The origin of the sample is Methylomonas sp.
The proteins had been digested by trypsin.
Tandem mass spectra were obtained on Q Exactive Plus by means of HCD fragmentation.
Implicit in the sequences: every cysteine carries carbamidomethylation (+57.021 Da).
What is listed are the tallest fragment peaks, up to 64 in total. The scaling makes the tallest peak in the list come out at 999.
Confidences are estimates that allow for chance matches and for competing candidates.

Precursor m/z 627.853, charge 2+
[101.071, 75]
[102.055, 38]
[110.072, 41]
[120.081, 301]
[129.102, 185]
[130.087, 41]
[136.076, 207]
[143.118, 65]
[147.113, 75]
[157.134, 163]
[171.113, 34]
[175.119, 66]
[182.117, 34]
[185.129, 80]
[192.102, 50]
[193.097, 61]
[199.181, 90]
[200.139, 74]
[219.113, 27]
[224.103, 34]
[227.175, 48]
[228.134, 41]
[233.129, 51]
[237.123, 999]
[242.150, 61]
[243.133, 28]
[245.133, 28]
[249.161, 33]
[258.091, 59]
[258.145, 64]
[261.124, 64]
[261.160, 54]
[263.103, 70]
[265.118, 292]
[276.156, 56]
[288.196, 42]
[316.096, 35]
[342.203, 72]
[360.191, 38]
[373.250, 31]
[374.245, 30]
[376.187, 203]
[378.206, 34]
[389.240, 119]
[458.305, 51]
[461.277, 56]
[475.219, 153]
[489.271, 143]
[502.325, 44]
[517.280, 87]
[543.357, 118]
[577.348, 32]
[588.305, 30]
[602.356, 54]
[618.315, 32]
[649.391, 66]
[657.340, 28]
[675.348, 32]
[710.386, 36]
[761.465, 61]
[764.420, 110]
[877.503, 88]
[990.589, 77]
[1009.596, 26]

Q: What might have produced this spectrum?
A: TYLIDFLLEK (99%)

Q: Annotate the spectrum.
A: a2 (237.123) | immonium F (120.081) | b2 (265.118) | immonium Y (136.076) | int. IDF (376.187) | y1-H2O (129.102) | int. LIDF (489.271) | y3 (389.240) | y6 (764.420) | int. LI-CO (199.181) | y7 (877.503) | y8 (990.589) | y1 (147.113) | int. LID (342.203) | int. DF (263.103) | y5 (649.391) | y2-H2O (258.145) | y2 (276.156) | int. FL (261.160) | int. LI (227.175) | y4 (502.325) | y1-NH3 (130.087) | b3-H2O (360.191) | immonium E (102.055) | b3 (378.206) | int. FLL (374.245) | b5-H2O (588.305) | int. LE (243.133)

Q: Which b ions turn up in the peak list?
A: b2 and b3.

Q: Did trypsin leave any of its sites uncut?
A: No missed cleavages.

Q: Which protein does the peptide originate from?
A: Uncharacterized protein (A1356_13645, A0A291IJE5, Methylomonas koyamae), residues 271 to 280; number of other genes with the same peptide: 1.